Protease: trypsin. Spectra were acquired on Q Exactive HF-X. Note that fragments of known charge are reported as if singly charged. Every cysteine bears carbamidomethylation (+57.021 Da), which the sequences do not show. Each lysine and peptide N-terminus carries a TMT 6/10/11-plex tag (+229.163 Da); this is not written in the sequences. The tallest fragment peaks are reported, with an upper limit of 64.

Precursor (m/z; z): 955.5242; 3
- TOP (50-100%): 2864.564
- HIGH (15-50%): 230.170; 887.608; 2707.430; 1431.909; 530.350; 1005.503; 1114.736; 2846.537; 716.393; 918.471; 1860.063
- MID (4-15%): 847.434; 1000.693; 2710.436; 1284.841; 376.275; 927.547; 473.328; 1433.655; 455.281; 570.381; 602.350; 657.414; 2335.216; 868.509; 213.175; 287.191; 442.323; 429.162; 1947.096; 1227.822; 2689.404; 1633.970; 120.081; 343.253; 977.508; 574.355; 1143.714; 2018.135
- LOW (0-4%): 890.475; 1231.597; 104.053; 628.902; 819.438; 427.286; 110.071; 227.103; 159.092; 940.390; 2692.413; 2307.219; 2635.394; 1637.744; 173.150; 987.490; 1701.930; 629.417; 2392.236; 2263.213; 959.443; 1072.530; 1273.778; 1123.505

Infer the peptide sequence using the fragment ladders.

The precursor at m/z 955.5242, charge 3+, has a neutral mass of 2863.551 Da.

The y ions, taken from the C-terminus, build up from water plus a proton (19.018):
y1 376.275: +357.257 = K(+229.16)
y2 473.328: +97.053 = P
y3 530.350: +57.022 = G
y4 887.608: +357.258 = K(+229.16)
y5 1000.693: +113.085 = L/I
y6 1114.736: +114.043 = N
y7 1227.822: +113.086 = L/I
y8 1284.841: +57.019 = G
y9 1431.909: +147.068 = F
y11 1633.970: +202.061 = possibly A + M, or D + S
y13 1860.063: +226.093 = possibly E + P
y14 1947.096: +87.033 = S
y15 2018.135: +71.039 = A
y17 2263.213: +245.078 = possibly M + N
Last y -> MH+ (whole peptide): 601.35 = residues left unassigned

b series, N-terminal residue first, counted from a proton (1.007):
b1 287.191: +286.184 = G with the terminal +229.16
b3 455.281: +168.090 = possibly A + P
b4 602.350: +147.069 = F
b5 716.393: +114.043 = N
b6 847.434: +131.041 = M
b7 918.471: +71.037 = A
b8 1005.503: +87.032 = S
b10 1231.597: +226.094 = possibly E + P
b12 1433.655: +202.058 = possibly A + M, or D + S
b14 1637.744: +204.089 = possibly F + G
b(n) 2335.216: +697.472 = residues left unassigned
b(n) 2392.236: +57.020 = G
Difference between MH+ less water and the last b ion: 454.31 = possibly K(+229.16) + P

Partial sequence: G[168.090 Da]FNMAS[226.094 Da][202.058 Da]FGLNLKGPK. Leu and Ile weigh the same, so both are written L.

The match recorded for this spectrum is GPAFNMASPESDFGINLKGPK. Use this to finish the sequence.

Gap 168.090 -> PA (168.090)
Gap 226.094 -> PE (226.095)
Gap 202.058 -> SD (202.059)
The whole peptide comes to 2863.551 Da, against 2863.551 measured.

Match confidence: secure
Peak identities:
376.275,y1+
473.328,y2+
530.350,y3+
887.608,y4+
1000.693,y5+
1114.736,y6+
1227.822,y7+
1284.841,y8+
1431.909,y9+
1633.970,y11+
1860.063,y13+
1947.096,y14+
2018.135,y15+
2263.213,y17+
287.191,b1+
455.281,b3+
602.350,b4+
716.393,b5+
847.434,b6+
918.471,b7+
1005.503,b8+
1231.597,b10+
1433.655,b12+
1637.744,b14+
2335.216,b18+
2392.236,b19+
987.490,b8-H2O+
427.286,a3+
574.355,a4+
819.438,a6+
890.475,a7+
977.508,a8+
2307.219,a18+
2864.564,p+
227.103,internal PE
429.162,internal PESD
104.053,immonium M
120.081,immonium F
230.170,whole tag